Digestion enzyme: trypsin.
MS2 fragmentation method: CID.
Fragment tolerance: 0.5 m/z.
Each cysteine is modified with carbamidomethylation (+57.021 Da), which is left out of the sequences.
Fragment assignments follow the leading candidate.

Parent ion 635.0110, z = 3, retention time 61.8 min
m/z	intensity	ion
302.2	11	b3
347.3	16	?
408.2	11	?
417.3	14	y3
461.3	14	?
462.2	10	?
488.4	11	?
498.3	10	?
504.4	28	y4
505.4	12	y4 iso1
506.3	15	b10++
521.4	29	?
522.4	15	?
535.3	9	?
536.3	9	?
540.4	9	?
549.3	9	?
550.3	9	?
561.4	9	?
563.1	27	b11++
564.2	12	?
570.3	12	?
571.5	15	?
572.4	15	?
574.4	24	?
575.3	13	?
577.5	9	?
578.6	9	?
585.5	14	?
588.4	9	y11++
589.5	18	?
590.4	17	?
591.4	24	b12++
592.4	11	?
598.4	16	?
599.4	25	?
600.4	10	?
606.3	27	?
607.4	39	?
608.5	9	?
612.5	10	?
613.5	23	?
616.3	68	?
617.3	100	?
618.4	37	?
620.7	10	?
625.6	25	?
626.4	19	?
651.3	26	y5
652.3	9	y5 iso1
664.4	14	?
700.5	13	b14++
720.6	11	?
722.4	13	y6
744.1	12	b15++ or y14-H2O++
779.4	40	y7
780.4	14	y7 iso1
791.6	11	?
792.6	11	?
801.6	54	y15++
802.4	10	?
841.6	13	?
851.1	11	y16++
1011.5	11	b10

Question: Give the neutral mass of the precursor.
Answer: 1902.011 Da, i.e. (m/z − 1.00728) × 3.

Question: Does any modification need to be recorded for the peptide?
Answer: No reportable modification.

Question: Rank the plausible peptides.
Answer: SDVPLESLLGLGAFSLER
Match confidence: 99%

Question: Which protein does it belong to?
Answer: ZCP1 (A0A059VIM6), residues 196 to 213; number of other genes with the same peptide: 1.

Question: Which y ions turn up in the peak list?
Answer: y3, y4, y5, y6, y7, y11, y15 and y16.

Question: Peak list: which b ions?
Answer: b3, b10, b11, b12 and b14.